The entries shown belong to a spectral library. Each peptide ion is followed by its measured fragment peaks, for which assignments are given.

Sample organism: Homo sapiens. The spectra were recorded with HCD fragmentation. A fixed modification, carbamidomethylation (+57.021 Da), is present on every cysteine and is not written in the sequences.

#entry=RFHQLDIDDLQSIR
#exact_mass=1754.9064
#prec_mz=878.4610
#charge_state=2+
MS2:
[120.081, 6%] "immonium F";
[136.076, 3%];
[157.108, 3%] "y1-H2O";
[158.092, 6%] "y1-NH3";
[171.149, 5%];
[175.119, 28%] "y1";
[199.181, 9%];
[201.123, 3%] "int SI";
[213.086, 6%];
[227.174, 5%];
[255.018, 6%];
[259.155, 11%];
[287.150, 8%] "b2-NH3";
[288.203, 7%] "y2";
[358.209, 3%] "y3-NH3";
[375.234, 3%] "y3";
[441.238, 6%] "b3";
[466.253, 6%];
[497.308, 5%];
[545.305, 5%];
[569.292, 5%] "b4";
[570.773, 14%] "b9(2+)";
[616.378, 100%] "y5";
[654.383, 6%] "a5";
[682.374, 7%] "b5";
[731.404, 52%] "y6";
[780.383, 13%] "b6-NH3";
[797.405, 53%] "b6";
[869.454, 6%] "prec-H2O(2+)";
[869.948, 42%] "prec-NH3(2+)";
[959.516, 47%] "y8";
[1008.494, 7%] "b8-NH3";
[1025.515, 37%] "b8";
[1074.537, 9%] "y9";
[1123.507, 11%] "b9-NH3";
[1140.545, 45%] "b9";
[1187.624, 6%] "y10";
[1450.725, 3%] "b12-H2O";
[1452.736, 5%] "y12";
[1453.757, 3%]
Conf.: near certain, 99%

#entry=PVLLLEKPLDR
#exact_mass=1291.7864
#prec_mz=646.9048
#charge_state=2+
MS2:
[129.103, 15%];
[134.994, 12%];
[136.077, 31%];
[147.114, 11%];
[157.135, 41%];
[169.135, 73%] "a2";
[175.121, 42%] "y1";
[185.093, 11%];
[185.130, 36%];
[197.130, 94%] "b2";
[199.182, 6%] "int LL-CO";
[207.114, 12%];
[227.177, 15%] "int LL";
[279.099, 10%];
[310.214, 87%] "b3";
[395.304, 22%] "a4";
[423.300, 48%] "b4";
[435.761, 13%] "y7(2+)";
[492.301, 18%] "y8(2+)";
[500.286, 54%] "y4";
[504.324, 18%];
[508.393, 6%] "a5";
[536.383, 11%] "b5";
[548.844, 55%] "y9(2+)";
[598.374, 9%] "y10(2+)";
[598.879, 10%] "y10(2+) M+1";
[628.385, 52%] "y5";
[739.295, 49%];
[739.413, 6%] "y6-H2O";
[757.425, 71%] "y6";
[770.210, 15%];
[796.806, 12%];
[852.469, 10%];
[870.511, 100%] "y7";
[981.512, 10%];
[983.597, 63%] "y8";
[1096.683, 56%] "y9";
[1110.559, 17%];
[1180.409, 22%];
[1181.602, 10%]
Conf.: near certain, 99%

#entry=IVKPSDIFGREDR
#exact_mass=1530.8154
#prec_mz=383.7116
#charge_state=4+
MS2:
[112.087, 2%] "immonium R-NH3";
[120.081, 12%] "immonium F";
[129.102, 78%];
[130.086, 2%];
[136.076, 2%];
[147.113, 3%];
[157.097, 3%] "int PS-CO";
[175.119, 21%] "y1";
[185.092, 2%] "int PS";
[185.165, 6%] "a2";
[201.123, 2%];
[228.170, 4%] "int VK";
[233.164, 2%];
[269.676, 3%];
[282.108, 2%] "int PSD-H2O";
[288.203, 2%];
[290.146, 10%] "y2";
[300.119, 9%] "int PSD";
[316.659, 4%] "y5(2+)";
[390.193, 14%] "y6(2+)";
[397.862, 5%] "y10(3+)";
[401.286, 3%];
[428.214, 2%] "int KPSD";
[434.885, 2%];
[440.561, 2%] "y11(3+)";
[446.734, 21%] "y7(2+)";
[504.248, 6%] "y8(2+)";
[538.344, 3%];
[547.764, 16%] "y9(2+)";
[587.285, 11%] "y10-H2O(2+)";
[596.290, 100%] "y10(2+)";
[615.284, 6%] "y5-NH3";
[617.360, 2%];
[762.351, 6%] "y6-NH3";
[875.438, 3%] "y7-NH3";
[902.437, 3%];
[990.468, 3%] "y8-NH3";
[1017.463, 9%];
[1035.474, 3%];
[1077.495, 4%] "y9-NH3"
Conf.: near certain, 99%